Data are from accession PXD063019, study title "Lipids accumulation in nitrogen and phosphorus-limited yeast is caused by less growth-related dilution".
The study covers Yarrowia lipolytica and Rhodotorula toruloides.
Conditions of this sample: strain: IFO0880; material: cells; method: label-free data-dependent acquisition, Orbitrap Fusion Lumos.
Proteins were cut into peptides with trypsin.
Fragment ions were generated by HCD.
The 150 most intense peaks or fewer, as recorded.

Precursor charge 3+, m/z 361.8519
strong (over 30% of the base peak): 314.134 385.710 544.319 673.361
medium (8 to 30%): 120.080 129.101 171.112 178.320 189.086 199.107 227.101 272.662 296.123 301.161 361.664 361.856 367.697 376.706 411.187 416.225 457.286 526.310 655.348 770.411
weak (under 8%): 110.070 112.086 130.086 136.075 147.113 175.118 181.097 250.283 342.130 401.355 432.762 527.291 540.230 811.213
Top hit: PTDPESGRPK
ID confidence: firm
Lower-ranked matches: none close
PTMs: none
Precursor mass error: -1.6 ppm
Matched intensity: 77%
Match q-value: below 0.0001
Peptide ends: one end was not made by the enzyme
Order taken from the database: P1-T2, G7-P9
Explained peaks: 544.319 = y5; 385.710 = y7 2+; 314.134 = b3; 673.361 = y6; 457.286 = y4; 411.187 = b4; 770.411 = y7; 376.706 = y7-H2O 2+; 655.348 = y6-H2O; 296.123 = b3-H2O; 171.112 = a2; 199.107 = b2; 301.161 = internal SGR; 227.101 = internal PE; 129.101 = y1-H2O; 272.662 = y5 2+; 526.310 = y5-H2O; 342.130 = internal DPE; 527.291 = y5-NH3; 181.097 = b2-H2O; 540.230 = b5; 147.113 = y1; 130.086 = y1-NH3; 112.086 = immonium R-NH3